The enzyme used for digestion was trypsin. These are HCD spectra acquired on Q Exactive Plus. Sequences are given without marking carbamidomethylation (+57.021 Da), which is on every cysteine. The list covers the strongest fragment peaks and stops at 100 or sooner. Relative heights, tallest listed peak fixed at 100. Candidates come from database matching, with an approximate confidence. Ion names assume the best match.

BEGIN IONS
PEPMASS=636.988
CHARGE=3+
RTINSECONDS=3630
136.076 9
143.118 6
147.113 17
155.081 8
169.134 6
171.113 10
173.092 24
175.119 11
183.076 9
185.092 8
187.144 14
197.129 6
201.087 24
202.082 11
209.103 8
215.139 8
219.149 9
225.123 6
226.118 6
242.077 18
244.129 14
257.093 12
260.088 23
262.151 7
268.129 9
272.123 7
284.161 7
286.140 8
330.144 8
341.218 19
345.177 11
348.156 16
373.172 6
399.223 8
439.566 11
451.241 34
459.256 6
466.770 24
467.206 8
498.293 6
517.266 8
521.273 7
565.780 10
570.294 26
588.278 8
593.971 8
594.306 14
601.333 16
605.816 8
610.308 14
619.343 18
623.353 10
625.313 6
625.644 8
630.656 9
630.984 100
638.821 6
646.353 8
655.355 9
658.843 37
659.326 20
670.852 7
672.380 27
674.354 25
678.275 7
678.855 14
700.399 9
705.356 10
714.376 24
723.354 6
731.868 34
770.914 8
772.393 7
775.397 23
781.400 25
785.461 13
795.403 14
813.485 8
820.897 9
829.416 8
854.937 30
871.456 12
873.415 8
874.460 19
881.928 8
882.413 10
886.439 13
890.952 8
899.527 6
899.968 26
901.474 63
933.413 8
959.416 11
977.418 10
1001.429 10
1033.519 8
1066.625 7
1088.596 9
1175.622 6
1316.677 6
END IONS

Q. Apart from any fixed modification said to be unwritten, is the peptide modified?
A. None to report.

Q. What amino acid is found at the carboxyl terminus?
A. Residue: lysine (K).

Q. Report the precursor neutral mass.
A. 1907.942 Da; that is (m/z − 1.00728) times 3.

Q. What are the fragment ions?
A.
147.113,y1
173.092,a2
183.076,b2-H2O
201.087,b2
244.129,y2-NH3
330.144,b3-H2O
345.177,y3-NH3
348.156,b3
459.256,y4
466.770,y8²⁺
521.273,y14³⁺
570.294,y15³⁺
593.971,y16³⁺
594.306,y16³⁺+i
610.308,y11²⁺
630.984,precursor-H2O³⁺
655.355,y6-NH3
672.380,y6
674.354,y12²⁺
723.354,y13-NH3²⁺
731.868,y13²⁺
772.393,y14-H2O²⁺
781.400,y14²⁺
785.461,y7
854.937,y15²⁺
873.415,b16-NH3²⁺
881.928,b16²⁺
959.416,b9-H2O
977.418,b9

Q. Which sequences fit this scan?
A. EAFVDKGDDFLGRPTNK
Confidence: high, 99%
Alternatives: n/a